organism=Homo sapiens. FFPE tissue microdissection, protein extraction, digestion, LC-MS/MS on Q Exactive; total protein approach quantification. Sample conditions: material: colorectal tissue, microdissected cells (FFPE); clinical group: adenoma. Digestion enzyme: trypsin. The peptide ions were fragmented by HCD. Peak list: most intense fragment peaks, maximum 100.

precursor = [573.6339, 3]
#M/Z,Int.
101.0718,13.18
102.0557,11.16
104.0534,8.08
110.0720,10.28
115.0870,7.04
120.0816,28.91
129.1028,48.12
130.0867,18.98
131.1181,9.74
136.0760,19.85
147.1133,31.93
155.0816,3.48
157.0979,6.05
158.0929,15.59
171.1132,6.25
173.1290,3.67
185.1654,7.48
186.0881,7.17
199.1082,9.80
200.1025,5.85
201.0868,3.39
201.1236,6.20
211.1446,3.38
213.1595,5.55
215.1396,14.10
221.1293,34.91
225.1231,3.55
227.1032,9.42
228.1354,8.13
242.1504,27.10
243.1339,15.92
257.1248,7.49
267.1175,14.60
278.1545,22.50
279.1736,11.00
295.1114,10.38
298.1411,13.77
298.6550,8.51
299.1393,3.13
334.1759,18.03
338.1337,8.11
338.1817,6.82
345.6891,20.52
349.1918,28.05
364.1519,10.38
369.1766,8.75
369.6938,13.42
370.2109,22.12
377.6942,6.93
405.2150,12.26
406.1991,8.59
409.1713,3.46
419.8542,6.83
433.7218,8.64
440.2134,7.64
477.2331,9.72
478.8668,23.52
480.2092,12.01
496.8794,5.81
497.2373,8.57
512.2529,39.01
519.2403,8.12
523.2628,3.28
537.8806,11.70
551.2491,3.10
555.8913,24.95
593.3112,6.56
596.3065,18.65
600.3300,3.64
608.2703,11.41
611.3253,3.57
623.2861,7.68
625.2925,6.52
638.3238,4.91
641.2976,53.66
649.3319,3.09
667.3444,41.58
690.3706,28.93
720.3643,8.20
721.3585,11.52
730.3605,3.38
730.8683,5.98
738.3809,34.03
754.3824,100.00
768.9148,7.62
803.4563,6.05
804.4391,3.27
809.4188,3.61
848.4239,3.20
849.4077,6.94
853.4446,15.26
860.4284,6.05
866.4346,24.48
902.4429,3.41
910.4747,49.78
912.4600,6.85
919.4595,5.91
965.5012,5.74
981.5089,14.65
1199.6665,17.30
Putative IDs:
#1 LQQPEAAAGVLEYAMK [99%]
Modifications: none | Calculated monoisotopic mass: 1717.8709 Da | Precursor mass error: +5.2 ppm | Matched intensity: 64% | Protein's organism: Homo sapiens | Stretches of unproven order: L1-Q2, P4-E5
Explained peaks:
* 754.38 = y(6)
* 641.30 = y(5)
* 910.47 = y(8)
* 129.10 = y(1)-H2O
* 667.34 = b(6)
* 512.25 = y(4)
* 738.38 = b(7)
* 147.11 = y(1)
* 349.19 = y(3)
* 242.15 = b(2)
* 866.43 = b(9)
* 278.15 = y(2)
* 370.21 = b(3)
* 136.08 = imm(Y)
* 130.09 = y(1)-NH3
* 596.31 = b(5)
* 243.13 = int(LE)
* 853.44 = y(7)
* 981.51 = y(9)
* 215.14 = int(LE-CO)
* 298.14 = int(PEA)
* 101.07 = imm(Q)
* 721.36 = b(7)-NH3
* 102.06 = imm(E)
* 364.15 = int(EYA)
* 199.11 = int(PE-CO)
* 477.23 = int(LEYA)
* 227.10 = int(PE)
* 369.18 = int(PEAA)
* 406.20 = int(LEY)
* 497.24 = int(PEAAAG)
* 720.36 = b(7)-H2O
* 228.14 = int(AGV)
* 104.05 = imm(M)
* 623.29 = y(5)-H2O
* 440.21 = int(PEAAA)
* 257.12 = int(QQ)
* 185.17 = int(VL-CO)
* 849.41 = b(9)-NH3
* 377.69 = y(6)^2+
* 157.10 = int(GV)
* 730.87 = y(14)-NH3^2+
* 200.10 = int(AAG)
* 965.50 = b(10)
* 213.16 = int(VL)
* 809.42 = b(8)
* 225.12 = b(2)-NH3
* 201.09 = int(EA)
* 730.36 = y(14)-H2O^2+
* 848.42 = b(9)-H2O
* 649.33 = b(6)-H2O